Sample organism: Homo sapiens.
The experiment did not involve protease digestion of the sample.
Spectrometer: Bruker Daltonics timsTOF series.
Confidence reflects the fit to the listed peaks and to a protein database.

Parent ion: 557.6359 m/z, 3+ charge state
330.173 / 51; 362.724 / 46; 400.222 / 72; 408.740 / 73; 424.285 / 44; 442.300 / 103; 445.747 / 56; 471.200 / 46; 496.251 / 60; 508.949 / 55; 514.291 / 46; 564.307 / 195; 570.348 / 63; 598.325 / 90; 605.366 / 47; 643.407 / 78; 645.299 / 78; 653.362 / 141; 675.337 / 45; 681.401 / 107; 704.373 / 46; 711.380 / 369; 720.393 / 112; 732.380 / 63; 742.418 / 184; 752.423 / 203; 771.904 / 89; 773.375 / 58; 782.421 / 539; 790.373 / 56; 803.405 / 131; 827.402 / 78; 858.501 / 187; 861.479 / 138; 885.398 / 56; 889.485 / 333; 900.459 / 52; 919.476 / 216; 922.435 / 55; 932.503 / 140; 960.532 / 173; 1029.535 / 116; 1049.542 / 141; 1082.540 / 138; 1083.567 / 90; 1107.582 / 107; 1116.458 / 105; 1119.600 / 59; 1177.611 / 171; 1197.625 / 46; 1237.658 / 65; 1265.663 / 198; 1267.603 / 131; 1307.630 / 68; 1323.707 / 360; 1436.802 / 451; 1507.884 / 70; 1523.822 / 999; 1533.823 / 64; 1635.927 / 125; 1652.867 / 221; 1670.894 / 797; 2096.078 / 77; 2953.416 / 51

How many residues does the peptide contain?
Number of residues: 14.

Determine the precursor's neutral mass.
Neutral mass = 3 × (m/z − 1.00728) = 1669.886 Da.

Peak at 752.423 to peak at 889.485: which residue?
The difference is 137.062, which corresponds to histidine (H), residue mass 137.059.

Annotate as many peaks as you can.
330.17 b3-H2O, 442.30 int SLKL, 564.31 y5, 598.33 y10++, 653.36 y11-H2O++, 711.38 y6, 752.42 b6, 782.42 y7, 889.49 b7, 919.48 y8, 960.53 b8, 1082.54 y9, 1107.58 b9, 1177.61 b10-NH3, 1237.66 a11, 1265.66 b11, 1323.71 y11, 1436.80 y12, 1523.82 y13, 1670.89 p

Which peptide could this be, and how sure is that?
FSLKLYHAFSAMKK
Posterior probability: 0.99

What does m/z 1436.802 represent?
m/z 1436.802 is identified as y12, representing the last 12 residues (LKLYHAFSAMKK), charge 1+.

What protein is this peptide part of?
Plasma protease C1 inhibitor (SERPING1, P05155), residues 149 to 162.

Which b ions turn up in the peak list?
b6, b7, b8, b9 and b11.

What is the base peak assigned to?
m/z 1523.822 corresponds to y13, i.e. the last 13 residues (SLKLYHAFSAMKK), charge 1+.